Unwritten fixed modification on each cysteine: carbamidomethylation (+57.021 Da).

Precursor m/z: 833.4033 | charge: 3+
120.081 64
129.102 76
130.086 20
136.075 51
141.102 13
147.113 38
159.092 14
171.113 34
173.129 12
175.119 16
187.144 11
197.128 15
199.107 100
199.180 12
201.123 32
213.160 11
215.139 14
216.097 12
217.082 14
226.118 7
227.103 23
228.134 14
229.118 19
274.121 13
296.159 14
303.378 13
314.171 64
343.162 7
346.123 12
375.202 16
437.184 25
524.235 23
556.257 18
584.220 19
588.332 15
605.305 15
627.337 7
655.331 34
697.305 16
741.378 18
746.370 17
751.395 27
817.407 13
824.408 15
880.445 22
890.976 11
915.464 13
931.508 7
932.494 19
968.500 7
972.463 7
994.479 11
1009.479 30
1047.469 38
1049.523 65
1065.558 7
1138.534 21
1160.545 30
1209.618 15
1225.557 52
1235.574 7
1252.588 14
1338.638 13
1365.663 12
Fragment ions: 129.102 (y1-H2O) | 130.086 (y1-NH3) | 136.075 (immonium Y) | 147.113 (y1) | 296.159 (internal ELA-H2O) | 314.171 (internal ELA) | 343.162 (internal NDL) | 346.123 (internal SEE) | 375.202 (b3) | 524.235 (b9++) | 588.332 (y5) | 746.370 (b6) | 751.395 (y6) | 817.407 (b7) | 880.445 (y7) | 1009.479 (y8) | 1047.469 (b9) | 1138.534 (y9) | 1160.545 (b10) | 1225.557 (y10) | 1338.638 (y11)
Ranked matches:
* M(ox)KVEELADDLLSEEEYNDLVK 99%
Theoretical neutral mass: 2497.1782 Da
Mass error: +4.0 ppm
Matched intensity: 42%
Cleavages seen: 12 of 20
Precursor neutral mass: 2497.188 Da
Stretches of unproven order: M1-V3, E4-L6, N17-V20

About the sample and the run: Digestion was done with trypsin. The spectra were recorded with HCD fragmentation.